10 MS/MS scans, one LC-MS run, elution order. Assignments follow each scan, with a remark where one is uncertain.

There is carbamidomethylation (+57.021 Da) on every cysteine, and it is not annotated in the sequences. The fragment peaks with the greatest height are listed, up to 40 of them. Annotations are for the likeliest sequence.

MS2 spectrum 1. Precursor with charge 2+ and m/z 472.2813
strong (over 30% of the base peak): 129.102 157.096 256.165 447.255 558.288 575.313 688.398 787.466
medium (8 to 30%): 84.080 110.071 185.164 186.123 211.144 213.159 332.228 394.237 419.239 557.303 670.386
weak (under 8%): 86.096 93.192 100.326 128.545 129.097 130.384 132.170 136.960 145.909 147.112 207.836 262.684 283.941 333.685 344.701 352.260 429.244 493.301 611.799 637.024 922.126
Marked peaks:
147.112	y1 +K
332.228	y3 +GK
447.255	y4 +N(+0.98)
575.313	y5 +Q
688.398	y6 +I
344.701	y6++
787.466	y7 +V
394.237	y7++
157.096	b2 +GV
256.165	b3 +V
429.244	y4-H2O
558.288	y5-NH3
129.102	a2
185.164	int VI-CO
186.123	int GK
213.159	int VI
84.080	imm K-NH3
86.096	imm L/I
Top hit: GVVIQN(+0.98)GKK, very high
Chemical formula: C41H74N12O13 | Theoretical neutral mass: 942.5498 Da

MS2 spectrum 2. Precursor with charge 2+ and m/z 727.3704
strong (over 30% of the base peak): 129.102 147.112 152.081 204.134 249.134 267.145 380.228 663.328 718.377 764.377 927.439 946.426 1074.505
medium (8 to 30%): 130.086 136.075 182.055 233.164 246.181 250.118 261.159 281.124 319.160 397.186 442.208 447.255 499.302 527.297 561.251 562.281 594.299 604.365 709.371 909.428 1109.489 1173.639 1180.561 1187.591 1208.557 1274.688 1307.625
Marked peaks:
147.112	y1 +K
204.134	y2 +G
319.160	y3 +D
447.255	y4 +K
562.281	y5 +D
663.328	y6 +T
764.377	y7 +T
927.439	y8 +Y
1074.505	y9 +F
1187.591	y10 +I
594.299	y10++
267.145	b2 +IH(+15.99)
380.228	b3 +I
527.297	b4 +F
1307.625	b11
129.102	y1-H2O
130.086	y1-NH3
909.428	y8-H2O
249.134	b2-H2O
499.302	a4
233.164	int IF-CO
261.159	int IF
136.075	imm Y
Top hit: IH(+15.99)IFYTTDKDGK, moderate

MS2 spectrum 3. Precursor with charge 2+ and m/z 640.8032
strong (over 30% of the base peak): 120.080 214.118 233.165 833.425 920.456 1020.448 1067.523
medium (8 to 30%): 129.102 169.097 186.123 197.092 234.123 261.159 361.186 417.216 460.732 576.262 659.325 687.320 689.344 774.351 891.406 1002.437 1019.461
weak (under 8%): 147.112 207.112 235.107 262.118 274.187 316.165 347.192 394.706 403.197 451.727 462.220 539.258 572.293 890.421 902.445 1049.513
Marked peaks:
147.112	y1 +K
347.192	y3 +AE
462.220	y4 +N(+0.98)
576.262	y5 +N
689.344	y6 +L
891.406	y8 +SD
1020.448	y9 +E
261.159	b2 +FI
129.102	y1-H2O
1002.437	y9-H2O
233.165	a2
120.080	imm F
Top hit: FIESDLNN(+0.98)AEK, high
Chemical formula: C55H85N13O22 | Theoretical neutral mass: 1279.5932 Da

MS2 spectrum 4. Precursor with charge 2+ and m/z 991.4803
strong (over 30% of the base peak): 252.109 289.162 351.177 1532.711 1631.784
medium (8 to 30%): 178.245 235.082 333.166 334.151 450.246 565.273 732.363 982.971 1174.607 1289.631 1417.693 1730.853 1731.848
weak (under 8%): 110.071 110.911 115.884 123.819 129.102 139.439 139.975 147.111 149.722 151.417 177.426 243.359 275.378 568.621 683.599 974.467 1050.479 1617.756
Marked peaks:
289.162	y2 +NR
732.363	y6
1174.607	y10
1289.631	y11 +D
1417.693	y13 +GA
1532.711	y14 +D
1631.784	y15 +V
1730.853	y16 +V
252.109	b2 +NH
351.177	b3 +V
450.246	b4 +V
565.273	b5 +D
1050.479	b10
235.082	b2-NH3
333.166	b3-H2O
334.151	b3-NH3
982.971	p-NH3++
110.071	imm H
1731.848	y16 M+1
Top hit: NHVVDGADELTVTLNDNR, very high
Chemical formula: C81H132N26O32 | Theoretical neutral mass: 1980.9501 Da

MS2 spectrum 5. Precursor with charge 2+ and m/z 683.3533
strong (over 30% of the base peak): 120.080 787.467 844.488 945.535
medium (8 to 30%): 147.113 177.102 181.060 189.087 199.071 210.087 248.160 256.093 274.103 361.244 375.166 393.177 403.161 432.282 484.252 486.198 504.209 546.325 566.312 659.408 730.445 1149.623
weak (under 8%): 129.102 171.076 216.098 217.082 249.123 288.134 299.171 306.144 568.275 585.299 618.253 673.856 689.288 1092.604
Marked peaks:
147.113	y1 +K
248.160	y2 +T
361.244	y3 +I
432.282	y4 +A
546.325	y5 +N
659.408	y6 +I
730.445	y7 +A
787.467	y8 +G
844.488	y9 +G
945.535	y10 +T
1092.604	y11 +F
1149.623	y12 +G
217.082	b2 +Q(+0.98)S
274.103	b3 +G
129.102	y1-H2O
566.312	y12-H2O++
199.071	b2-H2O
256.093	b3-H2O
403.161	b4-H2O
504.209	b5-H2O
618.253	b7-H2O
689.288	b8-H2O
189.087	a2
216.098	int TGG
249.123	int FT
288.134	int GFT-H2O
299.171	int AIN
306.144	int GFT
393.177	int SGFT
120.080	imm F
Top hit: Q(+0.98)SGFTGGAINAITK, very high
Chemical formula: C59H96N16O21 | Theoretical neutral mass: 1364.6936 Da

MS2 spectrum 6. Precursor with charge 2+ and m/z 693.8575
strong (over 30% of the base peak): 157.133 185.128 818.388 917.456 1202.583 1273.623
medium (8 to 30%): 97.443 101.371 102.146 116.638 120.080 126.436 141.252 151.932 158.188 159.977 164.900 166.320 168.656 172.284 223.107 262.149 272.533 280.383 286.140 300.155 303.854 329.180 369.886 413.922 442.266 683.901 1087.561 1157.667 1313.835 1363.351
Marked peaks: -
Top hit: unassigned

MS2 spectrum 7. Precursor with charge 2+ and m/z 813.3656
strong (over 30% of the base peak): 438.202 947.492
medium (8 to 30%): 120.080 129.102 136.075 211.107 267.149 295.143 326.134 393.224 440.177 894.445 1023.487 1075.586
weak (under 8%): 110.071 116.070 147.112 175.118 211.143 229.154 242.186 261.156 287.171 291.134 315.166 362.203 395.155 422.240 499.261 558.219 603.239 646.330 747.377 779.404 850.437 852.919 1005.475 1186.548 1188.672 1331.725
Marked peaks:
147.112	y1 +K
261.156	y3 +GG
362.203	y4 +T
499.261	y5 +H
646.330	y6 +F
747.377	y7 +T
894.445	y8 +F
1023.487	y9 +E
1186.548	y10 +Y
211.107	b2 +LN(-17.03)
326.134	b3 +D
440.177	b4 +N
603.239	b5 +Y
129.102	y1-H2O
1005.475	y9-H2O
110.071	imm H
120.080	imm F
136.075	imm Y
Top hit: LN(-17.03)DNYEFTFHTGGK, moderate

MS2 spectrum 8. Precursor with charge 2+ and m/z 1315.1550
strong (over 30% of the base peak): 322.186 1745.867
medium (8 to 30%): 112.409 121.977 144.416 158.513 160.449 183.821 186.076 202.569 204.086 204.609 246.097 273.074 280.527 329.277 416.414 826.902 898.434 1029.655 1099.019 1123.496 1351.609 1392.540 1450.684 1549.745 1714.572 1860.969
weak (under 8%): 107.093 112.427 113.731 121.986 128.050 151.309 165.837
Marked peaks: -
Top hit: no peptide assigned

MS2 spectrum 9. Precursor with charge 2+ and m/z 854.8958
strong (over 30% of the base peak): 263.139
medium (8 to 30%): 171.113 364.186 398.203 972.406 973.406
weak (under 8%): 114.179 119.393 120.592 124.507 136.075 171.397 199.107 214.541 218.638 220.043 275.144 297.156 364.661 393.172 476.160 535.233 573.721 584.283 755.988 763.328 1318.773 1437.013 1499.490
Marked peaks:
263.139	y2 +PF
364.186	y3 +T
199.107	b2 +TP
398.203	b4 +AQ
584.283	b5 +W
972.406	b9
171.113	a2
297.156	int PAQ
136.075	imm Y
973.406	b9 M+1
Top hit: TPAQWGTDDPYLTPF, high
Chemical formula: C80H109N17O25 | Theoretical neutral mass: 1707.7781 Da

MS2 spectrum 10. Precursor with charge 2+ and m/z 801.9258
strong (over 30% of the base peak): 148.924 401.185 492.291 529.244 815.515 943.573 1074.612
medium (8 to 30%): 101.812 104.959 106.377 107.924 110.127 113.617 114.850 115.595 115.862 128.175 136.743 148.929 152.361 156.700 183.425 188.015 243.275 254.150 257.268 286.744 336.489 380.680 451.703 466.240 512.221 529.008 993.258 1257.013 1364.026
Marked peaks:
492.291	y4
815.515	y7 +PIL
943.573	y8 +Q
1074.612	y9 +M
254.150	b2 +(+26.02)-IN
401.185	b3 +M(+15.99)
529.244	b4 +Q
512.221	b4-NH3
Top hit: (+26.02)-INM(+15.99)QMQPILGLFR, high
Theoretical neutral mass: 1601.8422 Da

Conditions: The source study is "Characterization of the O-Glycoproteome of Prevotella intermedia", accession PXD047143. In terms of species, the sample is from Prevotella intermedia ATCC 25611 = DSM 20706. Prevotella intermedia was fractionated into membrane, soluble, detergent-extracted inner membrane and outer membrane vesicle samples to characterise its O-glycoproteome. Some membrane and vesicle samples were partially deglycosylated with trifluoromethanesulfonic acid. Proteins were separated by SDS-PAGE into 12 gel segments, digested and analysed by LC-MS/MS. The sample: strain: ATCC 25611. The proteins were cleaved with trypsin. The measurements were made on Orbitrap Fusion Lumos.